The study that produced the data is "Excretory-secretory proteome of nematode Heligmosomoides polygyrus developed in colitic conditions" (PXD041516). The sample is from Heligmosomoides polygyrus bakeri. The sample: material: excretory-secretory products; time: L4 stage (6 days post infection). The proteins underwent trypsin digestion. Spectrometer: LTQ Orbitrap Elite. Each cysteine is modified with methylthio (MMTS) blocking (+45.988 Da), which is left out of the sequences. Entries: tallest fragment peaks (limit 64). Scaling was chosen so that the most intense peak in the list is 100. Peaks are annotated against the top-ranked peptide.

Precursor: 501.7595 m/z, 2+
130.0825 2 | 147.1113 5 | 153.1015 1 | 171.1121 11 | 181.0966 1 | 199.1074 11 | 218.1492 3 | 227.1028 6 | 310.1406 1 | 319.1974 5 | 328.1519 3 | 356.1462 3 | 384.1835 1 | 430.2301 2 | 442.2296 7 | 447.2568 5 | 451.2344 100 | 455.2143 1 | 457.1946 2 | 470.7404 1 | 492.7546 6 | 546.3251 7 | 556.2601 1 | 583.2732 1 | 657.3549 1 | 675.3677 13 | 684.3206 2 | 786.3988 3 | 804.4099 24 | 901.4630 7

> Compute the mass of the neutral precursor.
1001.504 Da, the result of (m/z minus 1.00728) times 2.

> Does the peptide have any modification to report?
No, there is none to report.

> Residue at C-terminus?
Lysine, K.

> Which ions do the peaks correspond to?
147.11 -> y1, 218.15 -> y2, 319.20 -> y3, 447.26 -> y4, 546.33 -> y5, 675.37 -> y6, 804.41 -> y7, 901.46 -> y8, 451.23 -> y8^2, 199.11 -> b2, 328.15 -> b3, 457.19 -> b4, 556.26 -> b5, 684.32 -> b6, 430.23 -> y4-17, 657.35 -> y6-18, 786.40 -> y7-18, 442.23 -> y8-18^2, 181.10 -> b2-18, 310.14 -> b3-18, 171.11 -> a2, 492.75 -> prec-18^2, 227.10 -> int PE, 356.15 -> int PEE, 455.21 -> int PEEV, 583.27 -> int PEEVQ

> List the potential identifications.
TPEEVQTAK (very strong)